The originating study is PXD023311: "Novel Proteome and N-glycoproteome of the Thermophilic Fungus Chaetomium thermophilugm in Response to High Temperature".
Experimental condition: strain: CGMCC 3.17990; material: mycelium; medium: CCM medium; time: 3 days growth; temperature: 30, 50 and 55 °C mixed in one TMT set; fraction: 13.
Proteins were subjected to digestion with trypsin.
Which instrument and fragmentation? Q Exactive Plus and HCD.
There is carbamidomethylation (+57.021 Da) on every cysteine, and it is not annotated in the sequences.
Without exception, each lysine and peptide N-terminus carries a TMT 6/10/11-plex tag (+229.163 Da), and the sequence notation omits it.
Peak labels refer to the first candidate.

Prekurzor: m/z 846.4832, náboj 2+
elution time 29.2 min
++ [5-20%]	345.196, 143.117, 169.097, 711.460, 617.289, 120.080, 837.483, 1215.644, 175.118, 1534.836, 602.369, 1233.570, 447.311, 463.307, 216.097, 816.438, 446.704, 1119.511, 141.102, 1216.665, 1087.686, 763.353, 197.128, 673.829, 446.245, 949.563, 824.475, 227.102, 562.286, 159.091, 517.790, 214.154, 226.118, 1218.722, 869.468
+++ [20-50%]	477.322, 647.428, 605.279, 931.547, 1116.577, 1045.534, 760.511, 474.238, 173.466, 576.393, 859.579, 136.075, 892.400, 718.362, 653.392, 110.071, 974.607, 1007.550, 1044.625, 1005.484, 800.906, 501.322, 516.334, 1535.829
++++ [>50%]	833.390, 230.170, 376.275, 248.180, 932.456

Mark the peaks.
376.275 y1, 477.322 y2, 576.393 y3, 647.428 y4, 760.511 y5, 859.579 y6, 974.607 y7, 1087.686 y8, 1218.722 y9, 345.196 b1, 474.238 b2, 605.279 b3, 718.362 b4, 833.390 b5, 932.456 b6, 1045.534 b7, 1116.577 b8, 1215.644 b9, 446.245 a2, 837.483 parent-18^2, 230.170 tag ion

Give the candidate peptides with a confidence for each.
DEMIDVIAVTK
P(correct): 99%